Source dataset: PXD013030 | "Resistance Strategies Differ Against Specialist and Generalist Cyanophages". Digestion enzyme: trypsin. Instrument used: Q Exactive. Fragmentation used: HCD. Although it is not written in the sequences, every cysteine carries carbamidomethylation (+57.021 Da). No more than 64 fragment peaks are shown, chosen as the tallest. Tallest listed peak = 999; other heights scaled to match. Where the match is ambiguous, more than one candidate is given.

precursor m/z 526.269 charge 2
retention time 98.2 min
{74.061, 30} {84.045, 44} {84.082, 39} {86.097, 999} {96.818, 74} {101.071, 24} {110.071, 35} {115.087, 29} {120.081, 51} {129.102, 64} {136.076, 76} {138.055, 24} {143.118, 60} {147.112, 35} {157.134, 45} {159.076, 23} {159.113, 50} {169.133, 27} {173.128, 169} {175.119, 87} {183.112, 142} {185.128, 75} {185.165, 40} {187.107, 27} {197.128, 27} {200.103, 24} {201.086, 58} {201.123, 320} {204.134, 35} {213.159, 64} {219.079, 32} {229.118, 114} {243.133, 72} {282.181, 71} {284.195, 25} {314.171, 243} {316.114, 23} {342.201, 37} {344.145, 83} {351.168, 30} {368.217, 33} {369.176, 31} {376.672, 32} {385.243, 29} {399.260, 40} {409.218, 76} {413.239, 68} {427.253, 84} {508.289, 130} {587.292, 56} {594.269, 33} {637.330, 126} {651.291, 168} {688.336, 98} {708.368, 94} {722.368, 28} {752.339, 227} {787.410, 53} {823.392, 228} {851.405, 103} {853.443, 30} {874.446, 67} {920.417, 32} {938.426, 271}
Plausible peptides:
1. ISVTGGWM[Oxidation]GK: probable
Share of listed intensity explained: 50%; Cleavages seen: 7 of 9; Residues the ladder does not order: I1-S2, G6-W7
Peaks accounted for: y1 147.112; y2 204.134; y3 351.168; y5 594.269; y6 651.291; y7 752.339; y7++ 376.672; y8 851.405; b2 201.123; y1-H2O 129.102; y2-NH3 187.107; y6-CH4SO 587.292; y7-CH4SO 688.336; y8-CH4SO 787.410; y9-CH4SO 874.446; b2-H2O 183.112; b3-H2O 282.181; a2 173.128; int. TG 159.076; imm T 74.061; imm K-NH3 84.082; imm L/I 86.097